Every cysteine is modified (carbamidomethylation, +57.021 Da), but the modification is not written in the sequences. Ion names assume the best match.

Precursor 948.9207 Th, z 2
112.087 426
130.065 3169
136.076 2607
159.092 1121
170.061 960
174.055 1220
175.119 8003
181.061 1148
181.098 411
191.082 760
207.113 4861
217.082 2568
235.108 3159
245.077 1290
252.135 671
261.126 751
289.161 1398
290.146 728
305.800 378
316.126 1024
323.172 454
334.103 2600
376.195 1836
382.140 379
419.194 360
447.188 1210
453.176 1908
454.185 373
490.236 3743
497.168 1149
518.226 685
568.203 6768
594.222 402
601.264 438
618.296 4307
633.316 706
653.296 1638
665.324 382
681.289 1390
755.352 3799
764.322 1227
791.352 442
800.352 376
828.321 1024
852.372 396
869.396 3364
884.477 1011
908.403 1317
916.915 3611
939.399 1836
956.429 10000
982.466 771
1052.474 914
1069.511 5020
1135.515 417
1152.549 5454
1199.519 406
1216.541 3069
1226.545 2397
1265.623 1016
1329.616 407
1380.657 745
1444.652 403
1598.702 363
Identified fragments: 175.12 -> y1; 289.16 -> y2; 376.20 -> y3; 490.24 -> y4; 618.30 -> y5; 755.35 -> y6; 869.40 -> y7; 956.43 -> y8; 1069.51 -> y9; 1216.54 -> y10; 1329.62 -> y11; 665.32 -> y11²⁺; 1444.65 -> y12; 235.11 -> b2; 453.18 -> b3; 568.20 -> b4; 681.29 -> b5; 828.32 -> b6; 601.26 -> y5-NH3; 852.37 -> y7-NH3; 939.40 -> y8-NH3; 1052.47 -> y9-NH3; 1152.55 -> y10-CH4SO; 1199.52 -> y10-NH3; 633.32 -> y11-CH4SO²⁺; 1380.66 -> y12-CH4SO; 764.32 -> b6-CH4SO; 207.11 -> a2; 653.30 -> a5; 916.92 -> precursor-CH4SO²⁺; 261.13 -> IM[Oxidation] internal; 316.13 -> NSN internal; 334.10 -> W[Dioxidation]D internal; 382.14 -> YW[Dioxidation] internal; 447.19 -> W[Dioxidation]DI internal; 497.17 -> YW[Dioxidation]D internal; 594.22 -> W[Dioxidation]DIM[Oxidation] internal; 112.09 -> imm R-NH3; 136.08 -> imm Y; 159.09 -> imm W
Top candidate: AYW[Dioxidation]DIM[Oxidation]ISNHQNSNR 90%
Modified residues: dioxidation on W3 and oxidation on M6 | Molecular formula: C79H117N25O28S | Monoisotopic mass: 1895.8221 Da | Precursor mass error: +2.5 ppm | Explained intensity: 80% | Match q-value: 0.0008 | Taxon: Homo sapiens

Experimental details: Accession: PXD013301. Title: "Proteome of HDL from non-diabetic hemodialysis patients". Sample organism: Homo sapiens. The proteins were cleaved with trypsin. Instrument used: Q Exactive.